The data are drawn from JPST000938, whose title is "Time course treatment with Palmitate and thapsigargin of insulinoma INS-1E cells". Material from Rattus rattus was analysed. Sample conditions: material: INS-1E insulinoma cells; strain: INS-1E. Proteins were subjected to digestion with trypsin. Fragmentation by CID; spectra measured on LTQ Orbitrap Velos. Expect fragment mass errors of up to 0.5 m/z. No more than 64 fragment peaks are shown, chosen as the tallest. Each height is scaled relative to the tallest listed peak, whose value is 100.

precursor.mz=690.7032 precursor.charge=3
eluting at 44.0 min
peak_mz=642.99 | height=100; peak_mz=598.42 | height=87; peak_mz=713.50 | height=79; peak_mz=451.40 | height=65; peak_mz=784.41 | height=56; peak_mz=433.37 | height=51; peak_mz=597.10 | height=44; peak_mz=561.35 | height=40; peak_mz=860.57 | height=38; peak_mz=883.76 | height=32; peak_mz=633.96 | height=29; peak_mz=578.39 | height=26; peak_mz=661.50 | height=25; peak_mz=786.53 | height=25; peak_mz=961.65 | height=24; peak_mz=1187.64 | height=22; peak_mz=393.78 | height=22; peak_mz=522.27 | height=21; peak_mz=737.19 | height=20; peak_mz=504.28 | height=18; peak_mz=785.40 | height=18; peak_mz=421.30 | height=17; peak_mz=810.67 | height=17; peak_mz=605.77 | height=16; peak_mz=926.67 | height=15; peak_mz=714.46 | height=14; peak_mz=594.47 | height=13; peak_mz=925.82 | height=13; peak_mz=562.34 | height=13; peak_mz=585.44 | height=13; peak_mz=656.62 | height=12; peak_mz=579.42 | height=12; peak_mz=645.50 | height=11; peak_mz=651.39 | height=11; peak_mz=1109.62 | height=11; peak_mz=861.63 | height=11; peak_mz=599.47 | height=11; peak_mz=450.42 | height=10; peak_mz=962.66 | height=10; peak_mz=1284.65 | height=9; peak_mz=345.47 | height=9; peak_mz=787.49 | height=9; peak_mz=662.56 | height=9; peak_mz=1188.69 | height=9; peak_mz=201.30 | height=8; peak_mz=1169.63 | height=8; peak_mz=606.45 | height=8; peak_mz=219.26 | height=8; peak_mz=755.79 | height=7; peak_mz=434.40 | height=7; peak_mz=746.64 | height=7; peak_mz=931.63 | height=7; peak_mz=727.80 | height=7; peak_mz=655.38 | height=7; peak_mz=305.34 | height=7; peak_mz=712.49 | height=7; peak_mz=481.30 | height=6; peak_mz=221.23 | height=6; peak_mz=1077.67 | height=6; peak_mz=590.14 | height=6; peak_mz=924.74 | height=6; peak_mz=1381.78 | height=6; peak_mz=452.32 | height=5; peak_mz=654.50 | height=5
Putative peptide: [+304.2054]-QQQPPPETFDFK[+304.2054]
Conf.: very likely
Mods: an iTRAQ 8-plex tag on the N-terminus and an iTRAQ 8-plex tag on K12; Bond coverage: 10 of 11; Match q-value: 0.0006; Order not shown by the fragments: P6-E7
Fragment ions:
345.47 b_3++
393.78 b_4++
433.37 b_1
451.40 y_1
452.32 y_1 iso1
481.30 y_5++
561.35 b_2
562.34 b_2 iso1
585.44 y_7-H2O++
594.47 y_7++
597.10 b_8-H2O++
598.42 y_2
599.47 y_2 iso1
605.77 b_8++
633.96 y_8-H2O++
642.99 y_8++
661.50 a_3
713.50 y_3
714.46 y_3 iso1
727.80 b_10-H2O++
737.19 b_10++
746.64 y_10-H2O++
755.79 y_10++
786.53 b_4
787.49 b_4 iso1
810.67 b_11++ or y_11-H2O++
860.57 y_4
861.63 y_4 iso1
883.76 b_5
961.65 y_5
1109.62 b_7
1187.64 y_7
1188.69 y_7 iso1
1284.65 y_8
1381.78 y_9